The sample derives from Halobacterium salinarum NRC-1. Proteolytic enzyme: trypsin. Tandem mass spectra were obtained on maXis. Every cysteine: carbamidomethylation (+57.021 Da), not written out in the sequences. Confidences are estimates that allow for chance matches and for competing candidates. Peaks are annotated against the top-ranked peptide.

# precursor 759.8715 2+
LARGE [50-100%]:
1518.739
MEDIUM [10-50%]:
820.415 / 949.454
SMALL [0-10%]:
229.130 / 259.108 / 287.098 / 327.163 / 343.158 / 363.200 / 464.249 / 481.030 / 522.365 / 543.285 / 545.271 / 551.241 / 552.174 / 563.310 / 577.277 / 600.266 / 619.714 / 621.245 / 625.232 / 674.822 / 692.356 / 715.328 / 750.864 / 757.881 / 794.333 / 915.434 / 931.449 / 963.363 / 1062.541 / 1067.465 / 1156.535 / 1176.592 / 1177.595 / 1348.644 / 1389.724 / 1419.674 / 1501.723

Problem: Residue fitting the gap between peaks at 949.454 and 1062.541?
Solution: The step is 113.087; leucine or isoleucine (L/I) has residue mass 113.084 and matches it.

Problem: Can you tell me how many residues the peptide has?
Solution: 14 residues in total.

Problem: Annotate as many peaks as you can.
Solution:
- 363.20: y(3) +STR
- 464.25: y(4) +T
- 563.31: y(5) +V
- 692.36: y(6) +E
- 820.42: y(7) +Q
- 949.45: y(8) +E
- 1062.54: y(9) +L
- 1176.59: y(10) +N
- 1348.64: y(12) +N[+0.9840]G
- 674.82: y(12)++
- 1419.67: y(13) +A
- 343.16: b(4)
- 1156.54: b(11)
- 931.45: y(8)-H2O
- 750.86: p-H2O++
- 1518.74: p
- 287.10: internal N[+0.9840]GN
- 1177.60: y(10) iso1

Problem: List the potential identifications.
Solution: VAN[+0.9840]GNLEQEVTSTR (confidence 95%)

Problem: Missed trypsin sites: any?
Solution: Missed sites: 0.

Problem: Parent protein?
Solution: Sensory rhodopsin I transducer (htr1, P0DMI3), residues 71 to 84.

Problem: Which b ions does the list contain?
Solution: b4 and b11.

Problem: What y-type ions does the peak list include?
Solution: y3, y4, y5, y6, y7, y8, y9, y10, y12 and y13.